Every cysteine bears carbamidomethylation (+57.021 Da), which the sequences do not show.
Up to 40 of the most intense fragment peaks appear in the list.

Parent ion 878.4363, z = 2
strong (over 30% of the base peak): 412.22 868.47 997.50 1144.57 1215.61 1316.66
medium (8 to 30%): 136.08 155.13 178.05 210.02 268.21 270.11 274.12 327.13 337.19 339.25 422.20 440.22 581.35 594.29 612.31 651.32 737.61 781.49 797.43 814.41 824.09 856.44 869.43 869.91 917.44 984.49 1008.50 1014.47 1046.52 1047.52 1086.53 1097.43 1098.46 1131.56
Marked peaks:
y1 155.13
y2 268.21
y3 339.25
y5 581.35
y7 797.43
y8 868.47
y9 997.50
y10 1144.57
y11 1215.61
y12 1316.66
b3 270.11
b4 327.13
b5 440.22
b7 612.31
b5-H2O 422.20
b7-H2O 594.29
a5 412.22
p-H2O++ 869.43
p-NH3++ 869.91
Ranking:
* GPDGLTAFEATDNQAIK[Label:13C(6)15N(2)]: firm, 99%
Formula: C69[13C]6H118N18[15N]2O28
Precursor error: +0.8 ppm
Source protein: Myotrophin (MTPN, P58546)
Order not shown by the fragments: G1-D3, T11-D12, N13-Q14

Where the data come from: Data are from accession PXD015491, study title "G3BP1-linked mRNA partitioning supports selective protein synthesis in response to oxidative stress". Species of origin: Homo sapiens. Experimental condition: strain: PC-3; material: cells; extract: streptavidin pull-down of APEX-biotinylated proteins; silac mix: light empty-vector APEX control and heavy APEX-G3BP1. Cleaved with trypsin. Mass spectrometer Orbitrap Fusion Lumos, fragmentation HCD.